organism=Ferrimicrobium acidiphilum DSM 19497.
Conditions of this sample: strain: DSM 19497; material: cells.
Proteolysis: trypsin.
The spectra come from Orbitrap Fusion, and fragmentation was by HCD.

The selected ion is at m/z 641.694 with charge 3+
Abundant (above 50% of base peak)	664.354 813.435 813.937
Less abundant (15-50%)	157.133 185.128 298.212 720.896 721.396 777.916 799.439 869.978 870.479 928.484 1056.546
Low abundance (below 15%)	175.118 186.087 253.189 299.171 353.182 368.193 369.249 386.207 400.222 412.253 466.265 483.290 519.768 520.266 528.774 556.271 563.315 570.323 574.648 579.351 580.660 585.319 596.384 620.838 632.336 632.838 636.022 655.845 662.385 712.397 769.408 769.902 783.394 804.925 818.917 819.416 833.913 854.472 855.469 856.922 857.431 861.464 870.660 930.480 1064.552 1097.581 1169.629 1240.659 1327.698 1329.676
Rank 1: ALIANLSAIQQ(deam)HVTTSVR (probable, 95%); alternatively ALIANLSAIQ(deam)QHVTTSVR (unlikely, 5%)
Modified residues: deamidation on Q11
Chemical formula: C83H143N25O27
Calculated mass: 1922.0585 Da
Explained intensity: 88%
Bond coverage: 13 of 17
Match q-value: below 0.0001
Protein: Histidine--tRNA ligase (hisS, A0A0D8FTV4)
Location: 252-269
Organism: Ferrimicrobium acidiphilum
Residues the ladder does not order: A1-L2, T14-V17
Ion assignments, assuming the first: [(157.133, "a2"), (175.118, "y1"), (185.128, "b2"), (186.087, "AN internal"), (298.212, "b3"), (299.171, "IAN internal"), (369.249, "b4"), (400.222, "y7^2"), (412.253, "LIAN internal"), (466.265, "b5-NH3"), (483.290, "b5"), (519.768, "y9-H2O^2"), (520.266, "y9-NH3^2"), (528.774, "y9^2"), (563.315, "y5"), (579.351, "b6-NH3"), (585.319, "y10^2"), (596.384, "b6"), (620.838, "y11^2"), (636.022, "precursor-NH3^3"), (655.845, "y12-NH3^2"), (662.385, "y6"), (664.354, "y12^2"), (720.896, "y13^2"), (721.396, "y13^2 isotope"), (769.408, "y14-NH3^2"), (777.916, "y14^2"), (799.439, "y7"), (804.925, "y15-NH3^2"), (813.435, "y15^2"), (813.937, "y15^2 isotope"), (861.464, "y16-NH3^2"), (869.978, "y16^2"), (870.479, "y16^2 isotope"), (928.484, "y8"), (1056.546, "y9"), (1169.629, "y10"), (1240.659, "y11"), (1327.698, "y12")]